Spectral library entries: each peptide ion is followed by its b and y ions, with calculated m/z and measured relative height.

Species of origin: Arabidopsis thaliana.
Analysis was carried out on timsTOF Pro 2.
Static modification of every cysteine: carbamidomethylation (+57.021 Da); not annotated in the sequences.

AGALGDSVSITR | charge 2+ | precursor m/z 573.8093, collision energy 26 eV
200.103 251 b3
313.187 148 b4
389.251 226 y3
476.283 287 y4
485.235 432 b6
572.267 148 b7
575.351 369 y5
662.383 602 y6
671.336 273 b8
758.368 118 b9
777.410 143 y7
834.432 999 y8
947.516 235 y9
1018.553 54 y10
1075.574 181 y11

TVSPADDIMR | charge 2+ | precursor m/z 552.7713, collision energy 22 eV
419.243 568 y3
534.270 694 y4
649.297 547 y5
720.334 105 y6
817.387 400 y7
904.419 999 y8

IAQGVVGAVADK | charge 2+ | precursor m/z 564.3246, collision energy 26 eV
469.277 930 b5
560.304 723 y6
568.345 517 b6
659.372 999 y7
758.441 542 y8
815.462 827 y9
943.521 86 y10
981.536 964 b11
1014.558 439 y11

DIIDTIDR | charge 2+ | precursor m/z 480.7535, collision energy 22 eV
403.230 537 y3
457.229 408 b4
504.278 258 y4
558.277 548 b5
619.305 902 y5
732.389 999 y6

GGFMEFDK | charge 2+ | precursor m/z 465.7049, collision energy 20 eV
262.140 487 y2
409.208 442 y3
538.251 672 y4
669.291 999 y5
816.360 615 y6

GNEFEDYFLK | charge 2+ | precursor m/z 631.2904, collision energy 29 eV
407.265 733 y3
685.356 779 y5
814.398 788 y6
961.467 999 y7
1090.509 321 y8

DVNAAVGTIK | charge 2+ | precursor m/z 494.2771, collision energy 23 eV
329.146 999 b3
361.245 675 y3
418.266 558 y4
588.372 958 y6
659.409 889 y7
773.452 407 y8

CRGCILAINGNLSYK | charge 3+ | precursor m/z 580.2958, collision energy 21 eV
416.202 999 b7^2+
472.744 651 b8^2+
546.806 397 y10^2+
647.275 339 b5
681.357 94 y6
760.359 263 b6
795.400 584 y7
831.396 321 b7
908.484 308 y8
944.480 379 b8
979.521 277 y9

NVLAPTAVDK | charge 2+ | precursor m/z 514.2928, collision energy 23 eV
214.119 551 b2
327.203 526 b3
398.240 220 b4
533.293 357 y5
630.346 390 y6
667.377 195 b7
701.383 999 y7
766.446 162 b8
814.467 469 y8

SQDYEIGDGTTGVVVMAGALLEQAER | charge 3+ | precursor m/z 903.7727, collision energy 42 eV
623.231 551 b5
745.384 538 y6
793.336 448 b7
858.468 420 y7
929.505 558 y8
986.527 999 y9
987.502 96 y20^2+
1057.564 255 y10
1188.604 69 y11
1224.501 572 b12
1422.638 469 b14
1521.707 255 b15

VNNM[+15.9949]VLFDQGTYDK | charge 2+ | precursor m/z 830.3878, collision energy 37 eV
262.140 816 y2
328.162 999 b3
475.197 958 b4
526.251 421 y4
574.265 605 b5
583.272 347 y5
687.349 659 b6
711.331 557 y6
826.358 727 y7
834.418 720 b7
973.426 469 y8
1086.510 754 y9
1185.579 380 y10